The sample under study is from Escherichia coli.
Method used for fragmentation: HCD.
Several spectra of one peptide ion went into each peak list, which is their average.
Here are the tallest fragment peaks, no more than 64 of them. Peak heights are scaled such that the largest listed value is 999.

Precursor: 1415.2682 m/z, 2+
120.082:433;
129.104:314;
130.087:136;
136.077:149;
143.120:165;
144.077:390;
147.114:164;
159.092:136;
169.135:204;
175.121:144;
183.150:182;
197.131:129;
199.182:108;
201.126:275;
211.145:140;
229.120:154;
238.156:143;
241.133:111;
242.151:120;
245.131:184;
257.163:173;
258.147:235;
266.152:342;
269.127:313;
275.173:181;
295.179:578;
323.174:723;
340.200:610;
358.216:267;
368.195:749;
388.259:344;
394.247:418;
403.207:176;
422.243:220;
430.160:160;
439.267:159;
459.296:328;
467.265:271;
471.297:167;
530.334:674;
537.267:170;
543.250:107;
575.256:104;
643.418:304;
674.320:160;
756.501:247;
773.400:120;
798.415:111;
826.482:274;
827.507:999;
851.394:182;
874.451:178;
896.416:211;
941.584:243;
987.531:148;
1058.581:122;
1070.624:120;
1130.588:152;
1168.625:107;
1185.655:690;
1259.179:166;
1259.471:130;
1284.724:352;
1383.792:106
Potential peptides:
* M(+15.99)KSSAIFINAGRGPVVDENALIAALQK - 0.99
Elemental formula: C124H209N35O38S | Calculated mass: 2828.5218 Da | Intensity explained: 32% | Bond coverage: 12 of 26 | Protein match: Glyoxylate/hydroxypyruvate reductase B (ghrB, P37666) | Location: 226-252 | Order not fixed by the main ion series: M1-P14, N19-A20
Peak annotations:
120.082:433 Imm-F;
129.104:314 y1-H2O;
130.087:136 y1-NH3;
136.077:149 unknown;
143.120:165 unknown;
144.077:390 unknown;
147.114:164 y1;
159.092:136 unknown;
169.135:204 unknown;
175.121:144 unknown;
183.150:182 unknown;
197.131:129 unknown;
199.182:108 unknown;
201.126:275 unknown;
211.145:140 unknown;
229.120:154 unknown;
238.156:143 unknown;
241.133:111 unknown;
242.151:120 unknown;
245.131:184 unknown;
257.163:173 y2-H2O;
258.147:235 y2-NH3;
266.152:342 unknown;
269.127:313 unknown;
275.173:181 y2;
295.179:578 unknown;
323.174:723 unknown;
340.200:610 unknown;
358.216:267 unknown;
368.195:749 unknown;
388.259:344 y3;
394.247:418 unknown;
403.207:176 unknown;
422.243:220 unknown;
430.160:160 internal-DENA;
439.267:159 unknown;
459.296:328 y4;
467.265:271 unknown;
471.297:167 unknown;
530.334:674 y5;
537.267:170 unknown;
543.250:107 unknown;
575.256:104 unknown;
643.418:304 y6;
674.320:160 unknown;
756.501:247 y7;
773.400:120 unknown;
798.415:111 unknown;
826.482:274 unknown;
827.507:999 unknown;
851.394:182 unknown;
874.451:178 unknown;
896.416:211 unknown;
941.584:243 y9;
987.531:148 unknown;
1058.581:122 unknown;
1070.624:120 y10;
1130.588:152 unknown;
1168.625:107 y11-NH3;
1185.655:690 y11;
1259.179:166 unknown;
1259.471:130 unknown;
1284.724:352 y12;
1383.792:106 y13